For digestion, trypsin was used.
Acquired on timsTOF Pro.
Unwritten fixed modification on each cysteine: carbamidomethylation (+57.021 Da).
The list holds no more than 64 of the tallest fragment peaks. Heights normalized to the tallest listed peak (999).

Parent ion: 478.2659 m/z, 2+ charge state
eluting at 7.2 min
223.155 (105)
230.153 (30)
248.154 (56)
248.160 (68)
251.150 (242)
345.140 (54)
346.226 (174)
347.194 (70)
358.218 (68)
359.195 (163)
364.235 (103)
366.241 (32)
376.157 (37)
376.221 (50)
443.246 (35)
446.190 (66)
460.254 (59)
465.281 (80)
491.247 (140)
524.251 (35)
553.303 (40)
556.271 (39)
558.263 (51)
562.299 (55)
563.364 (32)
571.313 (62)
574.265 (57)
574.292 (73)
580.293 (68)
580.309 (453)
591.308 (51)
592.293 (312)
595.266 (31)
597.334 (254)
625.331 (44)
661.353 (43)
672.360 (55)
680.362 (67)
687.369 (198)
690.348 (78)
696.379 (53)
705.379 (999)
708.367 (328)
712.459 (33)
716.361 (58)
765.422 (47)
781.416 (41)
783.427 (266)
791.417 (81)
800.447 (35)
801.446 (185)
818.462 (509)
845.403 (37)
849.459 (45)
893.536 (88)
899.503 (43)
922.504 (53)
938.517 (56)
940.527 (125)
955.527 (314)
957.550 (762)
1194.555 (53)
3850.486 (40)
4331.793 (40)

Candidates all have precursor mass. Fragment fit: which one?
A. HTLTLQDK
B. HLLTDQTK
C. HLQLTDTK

The answer is B, HLLTDQTK. A count of matched b and y ions gives 1 for A, 11 for B and 5 for C.

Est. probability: 99%
Peak identities: 223.155 = a2 | 230.153 = y2-H2O | 248.160 = y2 | 251.150 = b2 | 345.140 = int. TDQ | 346.226 = b3-H2O | 359.195 = y3-NH3 | 364.235 = b3 | 376.221 = y3 | 443.246 = int. LLTD | 446.190 = int. TDQT | 465.281 = b4 | 491.247 = y4 | 562.299 = b5-H2O | 580.309 = b5 | 592.293 = y5 | 687.369 = y6-H2O | 705.379 = y6 | 708.367 = b6 | 800.447 = y7-H2O | 818.462 = y7 | 955.527 = precursor